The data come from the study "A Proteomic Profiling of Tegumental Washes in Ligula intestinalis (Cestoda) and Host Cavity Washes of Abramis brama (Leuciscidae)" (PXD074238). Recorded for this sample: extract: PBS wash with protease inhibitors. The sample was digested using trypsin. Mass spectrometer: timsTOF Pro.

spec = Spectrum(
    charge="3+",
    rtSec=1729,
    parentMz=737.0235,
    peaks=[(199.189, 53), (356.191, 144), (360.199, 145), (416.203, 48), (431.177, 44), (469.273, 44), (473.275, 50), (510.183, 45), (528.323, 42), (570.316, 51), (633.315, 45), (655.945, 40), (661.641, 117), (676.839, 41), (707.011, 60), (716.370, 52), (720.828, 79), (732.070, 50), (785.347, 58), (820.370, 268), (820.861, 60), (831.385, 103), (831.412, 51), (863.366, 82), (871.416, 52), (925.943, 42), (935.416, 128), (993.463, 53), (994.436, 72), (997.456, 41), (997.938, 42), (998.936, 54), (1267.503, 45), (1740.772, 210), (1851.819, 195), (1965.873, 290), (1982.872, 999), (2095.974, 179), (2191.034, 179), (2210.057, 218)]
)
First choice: IINQTAEEHNEVDNELANR
Match probability: 90%
Next best: none found
Modifications: none | Elemental formula: C90H145N29O36 | Explained intensity: 62% | Measured neutral mass: 2208.049 Da
Fragment ions: 360.199 y3 | 473.275 y4 | 716.370 y6 | 831.385 y7 | 416.203 y7^2 | 820.370 y14^2 | 1740.772 y15 | 1982.872 y17 | 2095.974 y18 | 469.273 b4 | 570.316 b5 | 1851.819 y16-NH3 | 1965.873 y17-NH3 | 356.191 internal INQ | 431.177 internal TAEE